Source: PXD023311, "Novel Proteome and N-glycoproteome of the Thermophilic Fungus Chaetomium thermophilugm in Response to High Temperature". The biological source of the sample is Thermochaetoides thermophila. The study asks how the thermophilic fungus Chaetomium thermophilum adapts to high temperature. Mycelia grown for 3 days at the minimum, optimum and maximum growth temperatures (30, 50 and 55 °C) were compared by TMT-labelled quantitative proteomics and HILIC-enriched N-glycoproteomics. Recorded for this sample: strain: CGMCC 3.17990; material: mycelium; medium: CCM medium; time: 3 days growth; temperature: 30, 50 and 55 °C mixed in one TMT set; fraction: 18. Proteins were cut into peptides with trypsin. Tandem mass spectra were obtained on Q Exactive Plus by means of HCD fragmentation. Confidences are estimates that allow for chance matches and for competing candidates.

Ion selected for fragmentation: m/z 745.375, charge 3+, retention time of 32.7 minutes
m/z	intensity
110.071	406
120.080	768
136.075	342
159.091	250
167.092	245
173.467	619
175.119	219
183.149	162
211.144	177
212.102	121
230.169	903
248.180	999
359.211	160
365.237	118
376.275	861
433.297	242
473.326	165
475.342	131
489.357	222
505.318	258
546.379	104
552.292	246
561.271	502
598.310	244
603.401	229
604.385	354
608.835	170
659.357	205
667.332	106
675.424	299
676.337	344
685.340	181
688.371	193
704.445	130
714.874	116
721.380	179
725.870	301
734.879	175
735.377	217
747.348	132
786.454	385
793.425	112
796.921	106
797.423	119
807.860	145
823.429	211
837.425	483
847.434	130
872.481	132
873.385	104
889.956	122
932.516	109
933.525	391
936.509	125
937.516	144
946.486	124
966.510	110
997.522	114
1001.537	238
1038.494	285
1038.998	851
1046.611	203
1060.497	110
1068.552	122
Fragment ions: y1+ at 376.28, y2+ at 489.36, y13++ at 837.43, b1+ at 359.21, b3+ at 561.27, b4+ at 747.35, y12-H2O++ at 735.38, immonium Y at 136.08, immonium W at 159.09, cleaved tag at 230.17
ID: [+229.1629]-ESDWPGAVAAYSEMIK[+229.1629] with a sodium ion in place of a proton (+21.982 Da); the site is not settled (prob. 35%)
Measured neutral mass: 2233.103 Da